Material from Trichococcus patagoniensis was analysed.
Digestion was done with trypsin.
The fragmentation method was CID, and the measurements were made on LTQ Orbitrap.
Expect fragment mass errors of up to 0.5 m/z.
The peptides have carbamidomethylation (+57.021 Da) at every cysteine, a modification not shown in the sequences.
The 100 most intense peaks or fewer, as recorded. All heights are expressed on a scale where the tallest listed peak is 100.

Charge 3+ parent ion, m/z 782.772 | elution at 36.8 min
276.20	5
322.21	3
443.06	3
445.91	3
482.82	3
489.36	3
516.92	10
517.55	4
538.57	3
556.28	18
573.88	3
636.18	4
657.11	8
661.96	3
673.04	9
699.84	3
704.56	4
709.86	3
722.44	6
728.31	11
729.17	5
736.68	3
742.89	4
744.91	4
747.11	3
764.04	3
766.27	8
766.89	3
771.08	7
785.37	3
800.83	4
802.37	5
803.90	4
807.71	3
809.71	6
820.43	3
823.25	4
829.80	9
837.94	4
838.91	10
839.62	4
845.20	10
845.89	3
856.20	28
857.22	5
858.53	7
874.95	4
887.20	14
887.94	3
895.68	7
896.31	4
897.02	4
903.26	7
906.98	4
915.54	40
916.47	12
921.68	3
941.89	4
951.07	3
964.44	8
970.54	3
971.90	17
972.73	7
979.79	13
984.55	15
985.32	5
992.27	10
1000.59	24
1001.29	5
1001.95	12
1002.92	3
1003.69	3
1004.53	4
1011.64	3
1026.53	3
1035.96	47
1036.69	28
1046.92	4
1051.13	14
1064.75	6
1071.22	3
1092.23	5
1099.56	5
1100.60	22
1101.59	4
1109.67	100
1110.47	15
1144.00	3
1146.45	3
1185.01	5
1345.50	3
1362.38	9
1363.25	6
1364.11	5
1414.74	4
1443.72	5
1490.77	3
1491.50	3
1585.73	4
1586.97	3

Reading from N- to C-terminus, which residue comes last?
Lysine, i.e. K.

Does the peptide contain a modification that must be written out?
No modifications to list.

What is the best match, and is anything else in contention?
KFAGIGDTIVCTVKQATPGGVVK
Match probability: 99%
Runners-up: nothing close

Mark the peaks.
516.92 = b5; 556.28 = y6; 657.11 = y7; 728.31 = y8; 729.17 = y8 isotope; 809.71 = b15++; 829.80 = y16++; 845.20 = b16++; 856.20 = y9; 857.22 = y9 isotope; 895.68 = b17++; 903.26 = b9; 915.54 = y18++; 964.44 = b19-NH3++ or b19-H2O++; 971.90 = y19++; 984.55 = y10; 1000.59 = y20++; 1001.95 = b20++; 1035.96 = y21++; 1051.13 = b21++; 1100.60 = b22++ or y22-H2O++; 1109.67 = y22++; 1362.38 = b13; 1363.25 = b13 isotope